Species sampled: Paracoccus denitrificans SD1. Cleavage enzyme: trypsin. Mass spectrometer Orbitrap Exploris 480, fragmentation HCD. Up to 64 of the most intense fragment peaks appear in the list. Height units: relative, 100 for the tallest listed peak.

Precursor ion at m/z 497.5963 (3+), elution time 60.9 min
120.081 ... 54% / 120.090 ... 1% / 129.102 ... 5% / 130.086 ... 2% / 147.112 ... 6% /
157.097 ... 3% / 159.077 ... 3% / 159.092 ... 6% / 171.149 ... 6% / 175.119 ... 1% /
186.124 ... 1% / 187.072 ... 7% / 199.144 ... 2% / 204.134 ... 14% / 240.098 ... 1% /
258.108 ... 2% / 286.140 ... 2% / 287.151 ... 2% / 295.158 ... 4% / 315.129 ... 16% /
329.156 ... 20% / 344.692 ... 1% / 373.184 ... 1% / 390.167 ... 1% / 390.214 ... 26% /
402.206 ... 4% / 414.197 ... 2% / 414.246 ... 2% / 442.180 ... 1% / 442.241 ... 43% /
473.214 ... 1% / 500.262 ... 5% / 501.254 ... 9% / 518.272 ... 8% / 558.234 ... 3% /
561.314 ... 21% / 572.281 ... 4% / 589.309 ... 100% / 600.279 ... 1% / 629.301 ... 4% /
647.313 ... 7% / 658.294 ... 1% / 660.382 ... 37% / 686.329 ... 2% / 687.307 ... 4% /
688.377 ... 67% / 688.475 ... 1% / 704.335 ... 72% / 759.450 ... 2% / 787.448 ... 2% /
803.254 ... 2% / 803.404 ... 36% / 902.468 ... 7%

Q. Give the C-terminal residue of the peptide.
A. It is lysine (K).

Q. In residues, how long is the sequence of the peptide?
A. Number of residues: 13.

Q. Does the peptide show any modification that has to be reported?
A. No, nothing to report.

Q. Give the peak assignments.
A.
147.112 y1 +K
204.134 y2 +G
390.214 y3 +W
518.272 y4 +Q
647.313 y5 +E
704.335 y6 +G
803.404 y7 +V
402.206 y7^2
902.468 y8 +V
329.156 b3 +RGD
442.241 b4 +I
589.309 b5 +F
295.158 b5^2
688.377 b6 +V
344.692 b6^2
787.448 b7 +V
129.102 y1-18
130.086 y1-17
186.124 y2-18
373.184 y3-17
500.262 y4-18
629.301 y5-18
686.329 y6-18
687.307 y6-17
572.281 b5-17
414.246 a4
561.314 a5
660.382 a6
759.450 a7
157.097 internal VG
159.077 internal GE-28
171.149 internal VV-28
187.072 internal GE
199.144 internal VV
240.098 internal EQ-18
258.108 internal EQ
286.140 internal GDI
315.129 internal GEQ
414.197 internal VGEQ
120.081 immonium F
159.092 immonium W

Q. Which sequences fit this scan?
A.
- RGDIFVVGEQWGK 99%

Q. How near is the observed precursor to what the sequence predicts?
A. With a calculated m/z of 497.5965, the error comes to -0.5 ppm.

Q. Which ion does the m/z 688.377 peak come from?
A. The peak at m/z 688.377 is the ion b6, which here means the first 6 residues (RGDIFV), charge 1+.

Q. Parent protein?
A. Translation initiation factor IF-2 (infB, A1B587), residues 551 to 563.